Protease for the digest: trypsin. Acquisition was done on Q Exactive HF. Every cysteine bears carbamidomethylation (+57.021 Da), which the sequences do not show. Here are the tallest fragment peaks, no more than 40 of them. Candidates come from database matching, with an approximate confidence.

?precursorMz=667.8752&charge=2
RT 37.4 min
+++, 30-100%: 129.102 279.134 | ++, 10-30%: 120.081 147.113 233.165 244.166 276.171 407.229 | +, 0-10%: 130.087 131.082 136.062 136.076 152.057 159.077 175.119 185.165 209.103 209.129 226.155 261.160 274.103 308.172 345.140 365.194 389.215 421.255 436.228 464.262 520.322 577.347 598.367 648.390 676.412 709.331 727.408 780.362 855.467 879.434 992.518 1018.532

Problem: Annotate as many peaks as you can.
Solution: y1 +K (147.113); y2 +P (244.166); b2 +SA (159.077); b3 +D (274.103); b4 +A (345.140); b8 (709.331); b9 +A (780.362); b10 +V (879.434); b11 +I (992.518); y1-H2O (129.102); y1-NH3 (130.087); y2-H2O (226.155); a2 (131.082); VHA internal (308.172); AGVH internal (365.194); HAVI internal (421.255)

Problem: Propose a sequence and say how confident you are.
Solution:
1. SADAAGVHAVIVPK, secure, 99%

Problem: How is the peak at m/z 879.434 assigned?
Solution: The peak at m/z 879.434 is b10: the first 10 residues (SADAAGVHAV), charge 1+.

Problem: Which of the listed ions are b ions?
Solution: b2, b3, b4, b8, b9, b10 and b11.

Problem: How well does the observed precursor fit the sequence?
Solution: We calculate m/z 667.8750, so the error is +0.3 ppm.